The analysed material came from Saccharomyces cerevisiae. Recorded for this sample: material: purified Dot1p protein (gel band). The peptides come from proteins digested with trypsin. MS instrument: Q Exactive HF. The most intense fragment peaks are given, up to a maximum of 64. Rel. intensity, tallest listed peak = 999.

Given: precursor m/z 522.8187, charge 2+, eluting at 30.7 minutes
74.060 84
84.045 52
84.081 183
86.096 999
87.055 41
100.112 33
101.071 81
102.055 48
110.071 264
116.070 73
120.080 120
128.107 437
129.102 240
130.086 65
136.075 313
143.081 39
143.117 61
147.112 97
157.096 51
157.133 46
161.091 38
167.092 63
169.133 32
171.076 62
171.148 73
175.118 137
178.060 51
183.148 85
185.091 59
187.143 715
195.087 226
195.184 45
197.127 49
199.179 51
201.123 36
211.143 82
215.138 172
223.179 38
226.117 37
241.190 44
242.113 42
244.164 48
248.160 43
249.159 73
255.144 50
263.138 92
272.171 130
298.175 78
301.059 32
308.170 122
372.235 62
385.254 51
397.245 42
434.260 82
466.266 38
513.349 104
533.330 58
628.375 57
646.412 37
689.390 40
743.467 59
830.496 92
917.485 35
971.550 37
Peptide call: TISPLVSVTK - 99%
Modifications: none
Monoisotopic mass: 1043.6227 Da
Intensity explained: 46%
Backbone bonds with an ion: 7 of 9
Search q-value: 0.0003
Source protein: Dual specificity protein kinase YAK1 (YAK1, P14680)
Stretches of unproven order: T1-I2, S7-V8
Assigned peaks: a1 = 74.060, immonium K-NH3 = 84.081, immonium L/I = 86.096, y1-H2O = 129.102, y1-NH3 = 130.086, y1 = 147.112, a2 = 187.143, b2-H2O = 197.127, b2 = 215.138, y2 = 248.160, int(ISP) = 298.175, y7++ = 372.235, int(SPLV) = 397.245, y4 = 434.260, y5 = 533.330, y6 = 646.412, y7 = 743.467, y8 = 830.496
Probably mixed in: IIDHLETIDKIPR (3+, m/z 521.63): y1 = 175.118, y2 = 272.171, y3 = 385.254, y4 = 513.349, y5 = 628.375, y8 = 971.550